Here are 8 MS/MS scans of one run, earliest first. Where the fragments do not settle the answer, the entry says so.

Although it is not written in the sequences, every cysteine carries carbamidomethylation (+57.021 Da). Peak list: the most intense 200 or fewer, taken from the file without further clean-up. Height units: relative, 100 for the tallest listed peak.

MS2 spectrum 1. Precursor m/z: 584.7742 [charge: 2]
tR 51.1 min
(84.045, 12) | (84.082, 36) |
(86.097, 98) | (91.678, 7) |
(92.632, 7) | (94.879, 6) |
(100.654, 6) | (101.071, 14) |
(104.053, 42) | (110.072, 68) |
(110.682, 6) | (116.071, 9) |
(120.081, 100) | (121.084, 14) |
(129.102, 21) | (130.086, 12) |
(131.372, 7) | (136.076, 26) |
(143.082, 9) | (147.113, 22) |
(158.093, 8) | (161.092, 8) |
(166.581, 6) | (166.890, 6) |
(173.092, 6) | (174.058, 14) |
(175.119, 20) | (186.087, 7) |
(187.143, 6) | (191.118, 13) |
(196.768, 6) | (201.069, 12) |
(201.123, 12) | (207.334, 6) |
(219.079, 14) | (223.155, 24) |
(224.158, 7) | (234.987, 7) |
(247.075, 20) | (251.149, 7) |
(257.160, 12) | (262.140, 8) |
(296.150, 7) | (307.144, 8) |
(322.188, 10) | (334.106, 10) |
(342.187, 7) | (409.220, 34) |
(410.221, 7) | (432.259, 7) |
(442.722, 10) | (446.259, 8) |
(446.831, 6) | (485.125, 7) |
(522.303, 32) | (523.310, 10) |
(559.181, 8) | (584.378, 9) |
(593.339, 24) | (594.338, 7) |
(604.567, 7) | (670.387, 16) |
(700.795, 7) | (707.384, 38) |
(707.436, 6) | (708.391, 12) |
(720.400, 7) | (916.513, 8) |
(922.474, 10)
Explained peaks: 175.119: y1 +R, 322.188: y2 +F, 409.220: y3 +S, 522.303: y4 +I, 593.339: y5 +A, 707.384: y6 +N, 922.474: y8 +SQ, 247.075: b2 +MD, 334.106: b3 +S, 158.093: y1-NH3, 559.181: b5-NH3, 219.079: a2, 186.087: NA internal, 201.123: IS internal, 84.045: immonium Q-NH3, 86.097: immonium L/I, 101.071: immonium Q, 104.053: immonium M, 120.081: immonium F, 121.084: immonium F iso1, 410.221: y3 iso1, 523.310: y4 iso1, 594.338: y5 iso1, 708.391: y6 iso1
Putative peptide: MDSQNAISFR, 99%

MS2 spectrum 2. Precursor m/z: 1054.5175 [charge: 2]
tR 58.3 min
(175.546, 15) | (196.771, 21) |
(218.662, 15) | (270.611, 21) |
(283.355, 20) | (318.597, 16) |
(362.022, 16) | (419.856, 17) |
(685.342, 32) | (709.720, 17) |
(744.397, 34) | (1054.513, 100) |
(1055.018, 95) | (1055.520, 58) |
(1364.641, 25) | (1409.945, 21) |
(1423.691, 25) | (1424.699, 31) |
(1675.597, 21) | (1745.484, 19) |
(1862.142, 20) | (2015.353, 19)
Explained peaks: 744.397: y7, 1423.691: y14, 685.342: b5, 1364.641: b12, 1054.513: p²⁺, 1055.018: p²⁺ iso1, 1055.520: p²⁺ iso2, 1424.699: y14 iso1
Putative peptide: NWLRDPNAQPGDAGEQAIR, 60%

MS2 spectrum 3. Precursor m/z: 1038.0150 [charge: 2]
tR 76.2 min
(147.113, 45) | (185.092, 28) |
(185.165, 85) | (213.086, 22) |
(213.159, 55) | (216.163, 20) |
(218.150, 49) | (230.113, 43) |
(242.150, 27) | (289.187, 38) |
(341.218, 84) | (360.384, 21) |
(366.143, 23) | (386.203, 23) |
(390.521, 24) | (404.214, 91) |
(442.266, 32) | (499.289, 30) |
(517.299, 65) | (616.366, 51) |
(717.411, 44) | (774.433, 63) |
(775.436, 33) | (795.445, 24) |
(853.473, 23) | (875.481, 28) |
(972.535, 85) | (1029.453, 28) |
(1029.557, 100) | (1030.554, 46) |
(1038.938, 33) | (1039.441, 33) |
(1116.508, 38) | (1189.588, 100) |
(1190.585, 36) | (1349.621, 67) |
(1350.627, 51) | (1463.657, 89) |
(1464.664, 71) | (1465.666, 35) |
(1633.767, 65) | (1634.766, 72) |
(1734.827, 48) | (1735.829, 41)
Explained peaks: 147.113: y1 +K, 218.150: y2 +A, 289.187: y3 +A, 404.214: y4 +D, 517.299: y5 +I, 616.366: y6 +V, 717.411: y7 +T, 774.433: y8 +G, 875.481: y9 +T, 972.535: y10 +P, 1029.557: y11 +G, 1189.588: y12 +C, 1349.621: y13 +C, 1463.657: y14 +N, 1633.767: y16 +GL, 1734.827: y17 +T, 213.159: b2 +VI, 341.218: b3 +Q, 442.266: b4 +T, 499.289: b5 +G, 386.203: y4-H2O, 1029.453: b9-NH3, 185.165: a2, 230.113: QT internal, 242.150: IQ internal, 775.436: y8 iso1, 1030.554: y11 iso1, 1190.585: y12 iso1, 1350.627: y13 iso1, 1464.664: y14 iso1, 1465.666: y14 iso2, 1634.766: y16 iso1, 1735.829: y17 iso1
Putative peptide: VIQTGLNCCGPTGTVIDAAK, 99%

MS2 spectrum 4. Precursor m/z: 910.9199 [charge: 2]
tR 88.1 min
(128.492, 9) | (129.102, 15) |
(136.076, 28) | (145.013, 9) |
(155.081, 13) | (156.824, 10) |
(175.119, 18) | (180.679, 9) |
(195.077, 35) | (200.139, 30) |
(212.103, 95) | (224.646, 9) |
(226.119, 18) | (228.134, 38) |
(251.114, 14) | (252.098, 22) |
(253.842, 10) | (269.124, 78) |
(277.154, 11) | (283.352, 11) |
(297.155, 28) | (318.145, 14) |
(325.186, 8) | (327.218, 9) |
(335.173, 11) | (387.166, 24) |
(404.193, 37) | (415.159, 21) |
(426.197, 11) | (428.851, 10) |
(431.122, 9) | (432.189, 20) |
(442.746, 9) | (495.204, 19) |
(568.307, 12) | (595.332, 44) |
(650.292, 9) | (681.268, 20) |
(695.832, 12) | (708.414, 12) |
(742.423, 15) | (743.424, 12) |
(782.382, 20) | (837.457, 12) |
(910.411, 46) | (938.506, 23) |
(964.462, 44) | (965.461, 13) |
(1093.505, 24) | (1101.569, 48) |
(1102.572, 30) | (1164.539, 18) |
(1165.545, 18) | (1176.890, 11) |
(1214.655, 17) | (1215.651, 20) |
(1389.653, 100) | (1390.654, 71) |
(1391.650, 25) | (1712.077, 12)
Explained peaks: 335.173: y3 +MGK, 495.204: y4 +C, 681.268: y6 +GE, 964.462: y9 +GLL, 1093.505: y10 +E, 1164.539: y11 +A, 1389.653: y13 +PQ, 212.103: b2 +NP, 269.124: b3 +G, 432.189: b4 +Y, 129.102: y1-H2O, 318.145: y3-NH3, 195.077: b2-NH3, 251.114: b3-H2O, 252.098: b3-NH3, 415.159: b4-NH3, 404.193: a4, 155.081: PG internal, 226.119: PQ internal, 297.155: PQA internal, 426.197: PQAE internal, 136.076: immonium Y, 965.461: y9 iso1, 1165.545: y11 iso1, 1390.654: y13 iso1, 1391.650: y13 iso2
Putative peptide: NPGYPQAEGLLGECMGK, 99%

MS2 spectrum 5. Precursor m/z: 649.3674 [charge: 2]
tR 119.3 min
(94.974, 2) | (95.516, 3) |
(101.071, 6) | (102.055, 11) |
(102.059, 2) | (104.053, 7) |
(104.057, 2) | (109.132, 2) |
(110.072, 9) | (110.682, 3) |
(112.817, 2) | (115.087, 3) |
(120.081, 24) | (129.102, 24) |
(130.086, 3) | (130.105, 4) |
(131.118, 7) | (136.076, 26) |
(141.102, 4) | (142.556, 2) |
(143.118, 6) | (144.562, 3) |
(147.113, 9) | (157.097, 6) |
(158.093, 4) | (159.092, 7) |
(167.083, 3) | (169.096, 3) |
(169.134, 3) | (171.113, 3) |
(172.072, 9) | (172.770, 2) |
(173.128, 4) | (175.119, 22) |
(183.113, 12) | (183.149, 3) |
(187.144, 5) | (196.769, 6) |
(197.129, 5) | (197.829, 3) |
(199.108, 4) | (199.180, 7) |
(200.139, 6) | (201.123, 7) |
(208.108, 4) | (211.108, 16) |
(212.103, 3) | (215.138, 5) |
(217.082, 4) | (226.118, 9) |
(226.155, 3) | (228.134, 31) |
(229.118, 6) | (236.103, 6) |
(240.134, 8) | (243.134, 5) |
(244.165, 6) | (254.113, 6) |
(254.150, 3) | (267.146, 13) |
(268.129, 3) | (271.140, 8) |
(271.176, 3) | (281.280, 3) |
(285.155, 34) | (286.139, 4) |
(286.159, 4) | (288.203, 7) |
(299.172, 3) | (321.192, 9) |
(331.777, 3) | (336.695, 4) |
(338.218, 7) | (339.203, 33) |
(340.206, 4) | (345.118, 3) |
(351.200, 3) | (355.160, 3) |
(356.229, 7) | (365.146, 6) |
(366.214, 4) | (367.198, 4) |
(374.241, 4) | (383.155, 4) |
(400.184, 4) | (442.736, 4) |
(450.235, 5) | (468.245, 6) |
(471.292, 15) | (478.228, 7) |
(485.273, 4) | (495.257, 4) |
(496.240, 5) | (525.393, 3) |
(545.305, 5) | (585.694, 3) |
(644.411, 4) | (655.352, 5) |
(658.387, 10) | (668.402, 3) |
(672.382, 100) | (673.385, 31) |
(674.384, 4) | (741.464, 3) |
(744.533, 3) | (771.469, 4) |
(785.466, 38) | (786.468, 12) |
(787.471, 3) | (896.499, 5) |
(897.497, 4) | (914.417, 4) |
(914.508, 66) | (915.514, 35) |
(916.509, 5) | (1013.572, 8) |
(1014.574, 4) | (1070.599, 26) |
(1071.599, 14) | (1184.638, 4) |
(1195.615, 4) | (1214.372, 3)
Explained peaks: 175.119: y1 +R, 288.203: y2 +L, 672.382: y5 +PTW, 336.695: y5²⁺, 785.466: y6 +L, 914.508: y7 +E, 1013.572: y8 +V, 1070.599: y9 +G, 1184.638: y10 +N, 228.134: b2 +LN, 285.155: b3 +G, 158.093: y1-NH3, 271.176: y2-NH3, 655.352: y5-NH3, 896.499: y7-H2O, 211.108: b2-NH3, 267.146: b3-H2O, 268.129: b3-NH3, 366.214: b4-H2O, 367.198: b4-NH3, 495.257: b5-H2O, 496.240: b5-NH3, 200.139: a2, 129.102: GV-CO internal, 157.097: GV internal, 171.113: PT-CO internal, 172.072: NG internal, 199.108: PT internal, 201.123: VE-CO internal, 215.138: EL-CO internal, 229.118: VE internal, 243.134: EL internal, 271.140: NGV internal, 286.139: GVE internal, 400.184: NGVE internal, 102.055: immonium E, 159.092: immonium W, 130.105: GV-CO internal iso1, 286.159: b3 iso1, 673.385: y5 iso1, 674.384: y5 iso2, 786.468: y6 iso1, 787.471: y6 iso2, 897.497: y7-H2O iso1, 915.514: y7 iso1, 916.509: y7 iso2, 1014.574: y8 iso1, 1071.599: y9 iso1
Putative peptide: LNGVELPTWLR, 99%

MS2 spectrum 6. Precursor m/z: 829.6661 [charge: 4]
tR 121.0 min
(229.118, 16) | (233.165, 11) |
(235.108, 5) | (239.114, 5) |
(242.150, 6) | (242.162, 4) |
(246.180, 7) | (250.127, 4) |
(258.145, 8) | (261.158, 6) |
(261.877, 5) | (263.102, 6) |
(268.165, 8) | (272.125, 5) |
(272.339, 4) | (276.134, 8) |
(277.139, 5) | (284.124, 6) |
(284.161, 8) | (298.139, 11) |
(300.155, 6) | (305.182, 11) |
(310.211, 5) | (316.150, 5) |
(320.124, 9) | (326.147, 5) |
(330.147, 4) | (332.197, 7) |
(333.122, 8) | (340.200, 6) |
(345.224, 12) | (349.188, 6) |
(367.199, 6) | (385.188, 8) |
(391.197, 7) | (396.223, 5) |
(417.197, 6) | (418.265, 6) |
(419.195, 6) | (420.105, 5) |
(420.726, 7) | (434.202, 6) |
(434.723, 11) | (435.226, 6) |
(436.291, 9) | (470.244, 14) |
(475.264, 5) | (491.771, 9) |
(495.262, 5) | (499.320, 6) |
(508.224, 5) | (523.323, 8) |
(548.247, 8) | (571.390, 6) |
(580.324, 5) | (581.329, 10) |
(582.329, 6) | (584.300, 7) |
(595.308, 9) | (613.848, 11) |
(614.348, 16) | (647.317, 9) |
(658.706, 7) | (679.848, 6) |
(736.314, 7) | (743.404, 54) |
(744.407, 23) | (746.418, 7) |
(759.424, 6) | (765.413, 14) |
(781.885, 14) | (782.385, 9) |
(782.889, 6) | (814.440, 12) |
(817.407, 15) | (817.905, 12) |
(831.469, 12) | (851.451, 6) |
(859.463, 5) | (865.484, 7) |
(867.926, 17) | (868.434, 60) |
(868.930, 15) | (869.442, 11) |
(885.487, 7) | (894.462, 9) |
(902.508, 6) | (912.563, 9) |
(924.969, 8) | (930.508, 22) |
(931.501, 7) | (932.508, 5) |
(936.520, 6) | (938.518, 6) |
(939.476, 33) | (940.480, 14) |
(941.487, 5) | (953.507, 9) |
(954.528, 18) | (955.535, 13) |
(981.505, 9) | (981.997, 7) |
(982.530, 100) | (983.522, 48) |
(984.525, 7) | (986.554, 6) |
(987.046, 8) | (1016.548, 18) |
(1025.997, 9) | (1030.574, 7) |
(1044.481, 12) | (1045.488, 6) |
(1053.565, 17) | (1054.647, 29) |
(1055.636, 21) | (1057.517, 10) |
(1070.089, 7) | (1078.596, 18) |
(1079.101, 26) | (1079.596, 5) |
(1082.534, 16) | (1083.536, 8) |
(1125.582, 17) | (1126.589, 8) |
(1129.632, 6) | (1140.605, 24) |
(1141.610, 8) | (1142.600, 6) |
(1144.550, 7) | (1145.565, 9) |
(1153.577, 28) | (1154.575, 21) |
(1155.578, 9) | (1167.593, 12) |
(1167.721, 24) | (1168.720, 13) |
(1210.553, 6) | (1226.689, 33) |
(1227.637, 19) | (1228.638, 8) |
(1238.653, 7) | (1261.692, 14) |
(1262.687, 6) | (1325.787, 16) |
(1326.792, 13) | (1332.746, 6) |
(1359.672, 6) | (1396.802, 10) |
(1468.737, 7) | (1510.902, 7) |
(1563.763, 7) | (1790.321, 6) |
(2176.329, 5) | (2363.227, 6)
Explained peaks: 743.404: y6, 814.440: y7 +A, 885.487: y8 +A, 982.530: y9 +P, 491.771: y9²⁺, 1053.565: y10 +A, 1140.605: y11 +S, 1227.637: y12 +S, 679.848: y13²⁺ +M, 781.885: y15²⁺ +GF, 817.407: y16²⁺ +A, 867.926: y17²⁺ +T, 953.507: b9, 1082.534: b10 +E, 1153.577: b11 +A, 1468.737: b14 +LDS, 258.145: y2-H2O, 434.723: y8-NH3²⁺, 1563.763: b15-H2O, 868.434: b17-H2O²⁺, 284.161: a3, 1125.582: a11, 276.134: AGF internal, 298.139: LDS-H2O internal, 300.155: ALD internal, 316.150: LDS internal, 340.200: PNK internal, 417.197: LSTD internal, 436.291: PKPL internal, 523.323: PKPLS internal, 435.226: y8-NH3²⁺ iso1, 744.407: y6 iso1, 782.385: y15²⁺ iso1, 782.889: y15²⁺ iso2, 817.905: y16²⁺ iso1, 868.930: b17-H2O²⁺ iso1, 1083.536: b10 iso1, 1126.589: a11 iso1, 1141.610: y11 iso1, 1154.575: b11 iso1, 1155.578: b11 iso2, 1228.638: y12 iso1
Putative peptide: DVPKPLSTDEALDSLTAGFMSSAPAAPNKQEK, 90%

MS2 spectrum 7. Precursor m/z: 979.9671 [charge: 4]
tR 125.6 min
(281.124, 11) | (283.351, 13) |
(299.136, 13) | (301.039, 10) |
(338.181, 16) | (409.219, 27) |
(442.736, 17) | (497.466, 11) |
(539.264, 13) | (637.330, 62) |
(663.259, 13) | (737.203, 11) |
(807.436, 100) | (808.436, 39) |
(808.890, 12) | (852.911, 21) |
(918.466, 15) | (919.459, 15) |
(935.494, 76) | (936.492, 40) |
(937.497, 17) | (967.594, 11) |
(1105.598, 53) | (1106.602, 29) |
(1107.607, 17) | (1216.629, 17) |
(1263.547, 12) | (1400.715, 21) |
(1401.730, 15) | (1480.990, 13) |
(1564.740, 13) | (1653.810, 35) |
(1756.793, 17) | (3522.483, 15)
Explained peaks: 338.181: y2 +YR, 409.219: y3 +A, 637.330: y5 +VE, 807.436: y7 +GI, 935.494: y8 +Q, 1105.598: y10 +GI, 1653.810: y14, 852.911: b15²⁺, 918.466: y8-NH3, 1216.629: y11-NH3, 281.124: PNS-H2O internal, 299.136: PNS internal, 808.436: y7 iso1, 936.492: y8 iso1, 937.497: y8 iso2, 1106.602: y10 iso1, 1107.607: y10 iso2
Putative peptide: LPPDYQAAHHEFALNFNPNSPYCQGIQGIVEAYR, 60%

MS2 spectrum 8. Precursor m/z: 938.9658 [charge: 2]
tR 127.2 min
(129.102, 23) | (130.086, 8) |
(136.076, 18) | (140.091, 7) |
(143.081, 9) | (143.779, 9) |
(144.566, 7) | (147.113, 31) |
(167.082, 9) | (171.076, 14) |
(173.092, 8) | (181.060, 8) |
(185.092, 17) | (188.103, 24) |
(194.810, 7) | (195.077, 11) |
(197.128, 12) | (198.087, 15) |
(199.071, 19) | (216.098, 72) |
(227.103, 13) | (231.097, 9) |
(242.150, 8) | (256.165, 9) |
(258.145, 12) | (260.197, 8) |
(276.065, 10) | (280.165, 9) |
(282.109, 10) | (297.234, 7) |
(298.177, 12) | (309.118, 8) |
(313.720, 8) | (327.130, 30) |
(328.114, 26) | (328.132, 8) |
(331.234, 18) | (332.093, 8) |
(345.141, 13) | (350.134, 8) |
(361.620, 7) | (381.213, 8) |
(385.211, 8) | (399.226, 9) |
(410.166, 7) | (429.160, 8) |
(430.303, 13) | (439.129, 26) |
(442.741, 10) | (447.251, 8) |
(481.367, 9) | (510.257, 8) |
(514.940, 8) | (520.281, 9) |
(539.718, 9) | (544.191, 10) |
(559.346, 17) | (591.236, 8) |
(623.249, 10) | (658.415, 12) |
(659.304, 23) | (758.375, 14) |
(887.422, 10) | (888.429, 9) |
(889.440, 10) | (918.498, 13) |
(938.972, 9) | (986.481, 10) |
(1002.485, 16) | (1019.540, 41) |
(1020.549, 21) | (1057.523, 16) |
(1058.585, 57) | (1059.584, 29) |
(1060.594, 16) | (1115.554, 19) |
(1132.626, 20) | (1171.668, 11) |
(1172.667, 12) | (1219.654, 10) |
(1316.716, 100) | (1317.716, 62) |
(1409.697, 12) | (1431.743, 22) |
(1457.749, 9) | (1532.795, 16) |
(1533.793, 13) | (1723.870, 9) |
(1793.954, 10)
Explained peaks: 147.113: y1 +K, 260.197: y2 +I, 331.234: y3 +A, 430.303: y4 +V, 559.346: y5 +E, 658.415: y6 +V, 918.498: y8 +EM, 1019.540: y9 +T, 1132.626: y10 +L, 1219.654: y11 +S, 1316.716: y12 +P, 1431.743: y13 +D, 1532.795: y14 +T, 216.098: b2 +NT, 345.141: b3 +E, 129.102: y1-H2O, 130.086: y1-NH3, 198.087: b2-H2O, 199.071: b2-NH3, 327.130: b3-H2O, 328.114: b3-NH3, 429.160: b4-NH3, 544.191: b5-NH3, 188.103: a2, 938.972: p²⁺, 167.082: PS-H2O internal, 185.092: PS internal, 231.097: TE internal, 280.165: PSL-H2O internal, 298.177: PSL internal, 399.226: PSLT internal, 659.304: PSLTEM internal, 328.132: b3-H2O iso1, 1020.549: y9 iso1, 1317.716: y12 iso1, 1533.793: y14 iso1
Putative peptide: NTETDPSLTEMVEVAIK, 99%

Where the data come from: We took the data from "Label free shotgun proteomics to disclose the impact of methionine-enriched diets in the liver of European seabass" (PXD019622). The sample was obtained from Dicentrarchus labrax. Recorded for this sample: material: liver; time: 85 days of feeding. Digest: trypsin. Data acquired on Q Exactive.